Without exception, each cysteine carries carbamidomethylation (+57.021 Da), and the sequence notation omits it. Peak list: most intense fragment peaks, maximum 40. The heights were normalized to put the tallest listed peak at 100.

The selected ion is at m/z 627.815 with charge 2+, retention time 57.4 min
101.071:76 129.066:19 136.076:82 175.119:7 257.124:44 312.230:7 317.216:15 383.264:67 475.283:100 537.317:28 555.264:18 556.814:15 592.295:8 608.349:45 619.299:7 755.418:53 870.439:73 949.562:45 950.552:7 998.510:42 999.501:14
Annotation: y4 (537.317), y5 (608.349), y6 (755.418), y7 (870.439), y8 (998.510), y10++ (592.295), b2 (129.066), b3 (257.124), y9-NH3++ (555.264), a2 (101.071), p-NH3++ (619.299), imm(Y) (136.076)
ID: AGQQDFAAYRK, probability 99%
Elemental formula: C55H83N17O17
Calculated mass: 1253.6153 Da
Protein: Periplasmic chaperone PpiD (PP_2304, Q88KI6)
Residues: 602-612
Species: Pseudomonas putida
Residues whose order the peaks leave open: A8-K11

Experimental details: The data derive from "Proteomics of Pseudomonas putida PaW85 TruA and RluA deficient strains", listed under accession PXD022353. The specimen is from Pseudomonas putida KT2440. Recorded for this sample: strain: PaW85 (KT2440 isogenic); material: whole cells; genotype: truA deletion; medium: M9 glucose + casamino acids; time: mid-log phase. Protease for the digest: trypsin. For these measurements the instrument was LTQ Orbitrap XL.